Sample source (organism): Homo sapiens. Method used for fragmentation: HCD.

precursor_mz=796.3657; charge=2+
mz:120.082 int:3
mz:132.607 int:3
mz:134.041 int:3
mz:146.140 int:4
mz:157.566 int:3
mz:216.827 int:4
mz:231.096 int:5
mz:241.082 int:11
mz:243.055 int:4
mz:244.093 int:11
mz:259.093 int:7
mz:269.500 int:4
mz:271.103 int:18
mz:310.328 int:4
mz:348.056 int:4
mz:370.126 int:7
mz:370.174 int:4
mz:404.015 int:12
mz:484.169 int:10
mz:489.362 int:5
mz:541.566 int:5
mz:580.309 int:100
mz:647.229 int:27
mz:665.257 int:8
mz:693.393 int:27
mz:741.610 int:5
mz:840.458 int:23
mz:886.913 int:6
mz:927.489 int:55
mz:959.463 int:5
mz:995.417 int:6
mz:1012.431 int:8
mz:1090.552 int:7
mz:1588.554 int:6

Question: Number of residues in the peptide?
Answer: The peptide is 13 residues long.

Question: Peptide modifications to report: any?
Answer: Yes. Reportable: deamidation on N13.

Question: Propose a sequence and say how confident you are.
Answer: {"EEENYSFLPLVHN(+0.98)": "99%"}

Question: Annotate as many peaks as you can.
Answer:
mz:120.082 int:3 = imm(F)
mz:132.607 int:3 = ?
mz:134.041 int:3 = ?
mz:146.140 int:4 = ?
mz:157.566 int:3 = ?
mz:216.827 int:4 = ?
mz:231.096 int:5 = a2
mz:241.082 int:11 = b2-H2O
mz:243.055 int:4 = ?
mz:244.093 int:11 = internal-EN
mz:259.093 int:7 = b2
mz:269.500 int:4 = ?
mz:271.103 int:18 = y2
mz:310.328 int:4 = ?
mz:348.056 int:4 = ?
mz:370.126 int:7 = b3-H2O
mz:370.174 int:4 = y3
mz:404.015 int:12 = ?
mz:484.169 int:10 = b4-H2O
mz:489.362 int:5 = ?
mz:541.566 int:5 = ?
mz:580.309 int:100 = y5
mz:647.229 int:27 = b5-H2O
mz:665.257 int:8 = ?
mz:693.393 int:27 = y6
mz:741.610 int:5 = ?
mz:840.458 int:23 = y7
mz:886.913 int:6 = ?
mz:927.489 int:55 = y8
mz:959.463 int:5 = ?
mz:995.417 int:6 = b8-NH3
mz:1012.431 int:8 = b8
mz:1090.552 int:7 = y9
mz:1588.554 int:6 = ?

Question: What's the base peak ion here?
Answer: The peak at m/z 580.309 is assigned to y5, which represents the last 5 residues (PLVHN), charge 1+.

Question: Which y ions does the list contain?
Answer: y2, y3, y5, y6, y7, y8 and y9.

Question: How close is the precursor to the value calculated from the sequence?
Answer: A theoretical m/z of 796.3674 puts the error at -2.1 ppm.

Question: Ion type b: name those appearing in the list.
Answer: b2 and b8.